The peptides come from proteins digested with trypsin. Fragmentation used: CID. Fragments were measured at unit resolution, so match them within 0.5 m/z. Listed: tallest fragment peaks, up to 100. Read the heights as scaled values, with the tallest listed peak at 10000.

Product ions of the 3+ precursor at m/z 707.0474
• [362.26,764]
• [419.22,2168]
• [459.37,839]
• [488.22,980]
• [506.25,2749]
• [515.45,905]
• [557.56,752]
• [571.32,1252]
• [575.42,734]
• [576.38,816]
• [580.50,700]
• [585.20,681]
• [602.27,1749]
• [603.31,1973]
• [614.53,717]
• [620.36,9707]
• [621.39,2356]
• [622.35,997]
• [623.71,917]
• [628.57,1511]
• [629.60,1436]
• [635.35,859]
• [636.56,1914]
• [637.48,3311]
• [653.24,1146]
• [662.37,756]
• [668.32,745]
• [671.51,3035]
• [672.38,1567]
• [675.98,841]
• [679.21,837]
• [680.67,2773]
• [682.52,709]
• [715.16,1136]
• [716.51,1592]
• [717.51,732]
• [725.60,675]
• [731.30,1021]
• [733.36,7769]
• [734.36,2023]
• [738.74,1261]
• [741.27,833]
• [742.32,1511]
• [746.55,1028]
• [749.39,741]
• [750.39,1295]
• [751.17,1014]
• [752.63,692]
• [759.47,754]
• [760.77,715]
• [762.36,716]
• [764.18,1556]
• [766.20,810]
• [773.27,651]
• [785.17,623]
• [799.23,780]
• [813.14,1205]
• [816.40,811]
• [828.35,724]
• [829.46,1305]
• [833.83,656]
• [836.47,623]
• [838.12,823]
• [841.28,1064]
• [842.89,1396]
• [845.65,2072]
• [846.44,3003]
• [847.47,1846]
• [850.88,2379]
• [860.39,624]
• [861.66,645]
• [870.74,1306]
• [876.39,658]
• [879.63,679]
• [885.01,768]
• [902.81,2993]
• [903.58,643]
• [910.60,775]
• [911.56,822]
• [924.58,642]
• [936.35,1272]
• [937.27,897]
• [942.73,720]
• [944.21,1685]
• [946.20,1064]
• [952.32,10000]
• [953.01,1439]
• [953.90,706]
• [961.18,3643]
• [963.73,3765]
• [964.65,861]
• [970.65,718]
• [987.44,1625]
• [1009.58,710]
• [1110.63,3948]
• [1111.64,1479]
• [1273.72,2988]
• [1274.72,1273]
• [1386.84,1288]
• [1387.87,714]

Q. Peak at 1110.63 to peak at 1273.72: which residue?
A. Spacing 163.09 -> tyrosine (Y), residue mass 163.06.

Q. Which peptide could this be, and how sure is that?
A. VVVNYLAGFFYLLNSGNTK, confident, 99%

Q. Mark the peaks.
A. 362.26 = y3; 419.22 = y4; 488.22 = y5-H2O; 506.25 = y5; 575.42 = b5; 602.27 = y6-H2O; 603.31 = y6-NH3; 620.36 = y6; 621.39 = y6 iso1; 628.57 = b11-H2O++; 637.48 = b11++; 716.51 = y13++; 733.36 = y7; 734.36 = y7 iso1; 750.39 = b13++; 759.47 = b7; 816.40 = b8; 829.46 = y8-NH3; 846.44 = y8; 847.47 = y8 iso1; 850.88 = b15++; 879.63 = b16++; 911.56 = y16++; 961.18 = y17++; 963.73 = b9; 964.65 = b9 iso1; 1009.58 = y9; 1110.63 = b10; 1111.64 = b10 iso1; 1273.72 = b11; 1274.72 = b11 iso1; 1386.84 = b12; 1387.87 = b12 iso1